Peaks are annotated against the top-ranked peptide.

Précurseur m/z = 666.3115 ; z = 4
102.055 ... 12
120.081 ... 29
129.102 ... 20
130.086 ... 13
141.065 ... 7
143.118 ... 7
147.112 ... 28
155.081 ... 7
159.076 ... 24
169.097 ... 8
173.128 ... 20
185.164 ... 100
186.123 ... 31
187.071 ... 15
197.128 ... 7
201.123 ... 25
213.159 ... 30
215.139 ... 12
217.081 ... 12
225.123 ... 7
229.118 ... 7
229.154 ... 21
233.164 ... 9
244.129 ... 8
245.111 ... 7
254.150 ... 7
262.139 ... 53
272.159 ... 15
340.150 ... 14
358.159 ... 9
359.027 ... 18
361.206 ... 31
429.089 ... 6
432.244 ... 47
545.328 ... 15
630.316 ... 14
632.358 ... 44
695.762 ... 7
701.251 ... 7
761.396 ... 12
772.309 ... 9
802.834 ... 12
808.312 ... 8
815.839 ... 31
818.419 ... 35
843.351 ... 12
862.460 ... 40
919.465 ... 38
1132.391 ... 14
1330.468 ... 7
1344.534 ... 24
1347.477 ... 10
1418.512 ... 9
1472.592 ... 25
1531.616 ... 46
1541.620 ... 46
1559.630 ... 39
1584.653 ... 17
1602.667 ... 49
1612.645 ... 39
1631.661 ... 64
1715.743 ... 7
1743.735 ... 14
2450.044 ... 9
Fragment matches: 147.112 -> y1 +K, 262.139 -> y2 +D, 361.206 -> y3 +V, 432.244 -> y4 +A, 545.328 -> y5 +L, 632.358 -> y6 +S, 761.396 -> y7 +E, 818.419 -> y8 +G, 919.465 -> y9 +T, 2450.044 -> y22, 213.159 -> b2 +LV, 1344.534 -> b11, 1472.592 -> b12 +Q, 1559.630 -> b13 +S, 1743.735 -> b15 +AI, 129.102 -> y1-H2O, 130.086 -> y1-NH3, 244.129 -> y2-H2O, 245.111 -> y2-NH3, 1541.620 -> b13-H2O, 1612.645 -> b14-H2O, 185.164 -> a2, 1715.743 -> a15, 141.065 -> int. SA-H2O, 159.076 -> int. SA, 173.128 -> int. SL-CO, 187.071 -> int. GE, 197.128 -> int. IT-H2O, 201.123 -> int. SL, 215.139 -> int. IT, 217.081 -> int. ES, 254.150 -> int. SAI-H2O, 272.159 -> int. SAI, 102.055 -> immonium E, 120.081 -> immonium F
Top hit: LVSEDC[+57.0215]FLQVDQSAITGESLAVDK + a calcium ion in place of two protons (+37.947 Da) (site open)
Match probability: 0.90
Close rivals: none
Measured neutral mass: 2661.217 Da

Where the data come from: The enzyme used for digestion was trypsin. Instrument of acquisition: Q Exactive. Fragment m/z values are singly charged equivalents where a charge could be assigned, and as recorded otherwise.